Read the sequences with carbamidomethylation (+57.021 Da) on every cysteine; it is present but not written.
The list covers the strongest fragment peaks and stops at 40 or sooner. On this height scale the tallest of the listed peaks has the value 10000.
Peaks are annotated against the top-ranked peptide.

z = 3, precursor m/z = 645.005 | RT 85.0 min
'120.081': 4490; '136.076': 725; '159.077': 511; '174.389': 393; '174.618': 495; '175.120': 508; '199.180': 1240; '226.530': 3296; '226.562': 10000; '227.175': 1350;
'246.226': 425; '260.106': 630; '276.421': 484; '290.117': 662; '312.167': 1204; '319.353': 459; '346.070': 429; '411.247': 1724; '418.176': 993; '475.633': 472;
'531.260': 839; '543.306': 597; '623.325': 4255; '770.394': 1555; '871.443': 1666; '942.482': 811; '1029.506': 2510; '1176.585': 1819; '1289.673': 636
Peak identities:
- 175.120: y1
- 411.247: y3
- 623.325: y5
- 312.167: y5 2+
- 770.394: y6
- 871.443: y7
- 942.482: y8
- 1029.506: y9
- 1176.585: y10
- 1289.673: y11
- 159.077: b2
- 290.117: b3
- 418.176: b4
- 531.260: b5
- 199.180: internal-II-CO
- 227.175: internal-II
- 260.106: internal-MQ
- 120.081: imm. F
Call: TGMQIILFSATFPDHVR
Assignment confidence: very strong, 99%
Alternative assignments: none in contention
Elemental formula: C88H137N23O24S
Theoretical neutral mass: 1931.9928 Da
Cleavages seen: 13 of 16
Protein: RNA helicase (FOMPIDRAFT_1029640, S8E9E5)
Residues: 273-289
Stretches of unproven order: T1-G2, P13-D14, H15-V16

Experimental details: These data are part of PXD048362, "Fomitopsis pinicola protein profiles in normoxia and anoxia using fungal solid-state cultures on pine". The sample derives from Fomitopsis pinicola. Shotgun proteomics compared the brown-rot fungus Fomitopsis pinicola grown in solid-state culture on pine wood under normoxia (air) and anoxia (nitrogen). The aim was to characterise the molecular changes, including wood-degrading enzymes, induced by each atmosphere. Digested with trypsin. For these measurements the instrument was Orbitrap Exploris 480.